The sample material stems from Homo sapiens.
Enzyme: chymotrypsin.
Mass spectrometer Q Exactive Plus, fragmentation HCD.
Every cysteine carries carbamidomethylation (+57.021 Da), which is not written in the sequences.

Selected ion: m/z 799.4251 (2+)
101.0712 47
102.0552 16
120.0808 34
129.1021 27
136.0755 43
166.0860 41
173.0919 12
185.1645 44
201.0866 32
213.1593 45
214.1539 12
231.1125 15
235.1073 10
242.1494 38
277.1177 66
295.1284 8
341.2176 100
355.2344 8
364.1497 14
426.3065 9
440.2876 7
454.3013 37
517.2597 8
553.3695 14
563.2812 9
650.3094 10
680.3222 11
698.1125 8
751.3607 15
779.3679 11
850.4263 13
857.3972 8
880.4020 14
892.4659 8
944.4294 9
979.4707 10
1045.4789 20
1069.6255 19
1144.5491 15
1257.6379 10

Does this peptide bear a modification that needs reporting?
Negative.

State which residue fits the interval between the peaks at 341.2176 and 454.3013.
With a residue mass of 113.0841, leucine or isoleucine (L/I) matches the gap of 113.0837.

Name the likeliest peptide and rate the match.
VLQLVTSKAEYAEF
Assignment confidence: 99%

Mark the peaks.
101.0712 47 Imm-Q
102.0552 16 Imm-E
120.0808 34 Imm-F
129.1021 27 none
136.0755 43 Imm-Y
166.0860 41 y1
173.0919 12 int(AE-CO)
185.1645 44 a2
201.0866 32 int(AE)
213.1593 45 b2
214.1539 12 int(LQ-CO)
231.1125 15 none
235.1073 10 int(YA)
242.1494 38 int(LQ)
277.1177 66 y2-H2O
295.1284 8 y2
341.2176 100 b3
355.2344 8 int(LQL)
364.1497 14 int(AEY)
426.3065 9 a4
440.2876 7 none
454.3013 37 b4
517.2597 8 none
553.3695 14 b5
563.2812 9 none
650.3094 10 none
680.3222 11 none
698.1125 8 none
751.3607 15 none
779.3679 11 none
850.4263 13 none
857.3972 8 y7
880.4020 14 none
892.4659 8 none
944.4294 9 y8
979.4707 10 none
1045.4789 20 y9
1069.6255 19 b10
1144.5491 15 y10
1257.6379 10 y11

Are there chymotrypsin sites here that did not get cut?
No cut occurred after L2, L4 and Y11, so the count is 3.

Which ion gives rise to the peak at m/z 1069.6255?
The m/z 1069.6255 peak is b10, meaning the first 10 residues (VLQLVTSKAE), charge 1+.